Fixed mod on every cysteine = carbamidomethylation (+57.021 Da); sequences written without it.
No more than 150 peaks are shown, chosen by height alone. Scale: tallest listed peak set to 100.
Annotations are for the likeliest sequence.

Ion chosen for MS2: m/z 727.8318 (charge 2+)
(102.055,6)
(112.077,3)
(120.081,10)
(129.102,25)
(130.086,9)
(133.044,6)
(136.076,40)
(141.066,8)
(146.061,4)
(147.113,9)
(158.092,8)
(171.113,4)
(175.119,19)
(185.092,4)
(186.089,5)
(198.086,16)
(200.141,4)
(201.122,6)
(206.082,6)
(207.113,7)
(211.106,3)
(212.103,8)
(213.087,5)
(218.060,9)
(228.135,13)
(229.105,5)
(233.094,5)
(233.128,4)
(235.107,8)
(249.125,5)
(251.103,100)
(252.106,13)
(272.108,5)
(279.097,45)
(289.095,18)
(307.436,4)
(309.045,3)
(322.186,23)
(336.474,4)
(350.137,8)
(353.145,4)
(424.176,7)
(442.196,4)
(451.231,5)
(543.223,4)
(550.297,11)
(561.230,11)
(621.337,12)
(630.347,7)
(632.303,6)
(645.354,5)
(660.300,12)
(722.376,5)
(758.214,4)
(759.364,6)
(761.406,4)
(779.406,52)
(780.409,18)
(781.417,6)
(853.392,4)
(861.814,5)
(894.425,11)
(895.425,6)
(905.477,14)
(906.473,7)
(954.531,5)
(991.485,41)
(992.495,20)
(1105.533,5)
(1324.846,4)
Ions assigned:
- 175.119: y1 +R
- 322.186: y2 +F
- 451.231: y3 +E
- 550.297: y4 +V
- 621.337: y5 +A
- 722.376: y6 +T
- 779.406: y7 +G
- 894.425: y8 +D
- 991.485: y9 +P
- 1105.533: y10 +N
- 279.097: b2 +DY
- 350.137: b3 +A
- 561.230: b5 +NP
- 158.092: y1-NH3
- 543.223: b5-H2O
- 251.103: a2
- 171.113: internal-AV
- 185.092: internal-PD-CO
- 186.089: internal-AN
- 207.113: internal-YA-CO
- 212.103: internal-NP
- 213.087: internal-PD
- 235.107: internal-YA
- 442.196: internal-PDGTA
- 102.055: imm E
- 120.081: imm F
- 136.076: imm Y
- 252.106: a2 13C
- 780.409: y7 13C
- 781.417: y7 13C2
- 895.425: y8 13C
- 992.495: y9 13C
Ranked matches:
#1 DYANPDGTAVEFR | 0.99
Modifications: none
Elemental formula: C63H91N17O23
Calculated mass: 1453.6474 Da
Precursor error: +1.2 ppm
Bond coverage: 11 of 12
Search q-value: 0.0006
Protein match: Uninflatable, isoform C (uif, E1JHA6)
Protein's organism: Drosophila melanogaster
Measured neutral mass: 1453.649 Da

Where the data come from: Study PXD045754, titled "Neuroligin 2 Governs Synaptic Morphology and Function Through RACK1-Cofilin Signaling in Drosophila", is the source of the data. Sample from Drosophila melanogaster. Sample details: extract: affinity pull-down. Protein digestion was performed with trypsin. Note that the data were acquired on Q Exactive with HCD fragmentation.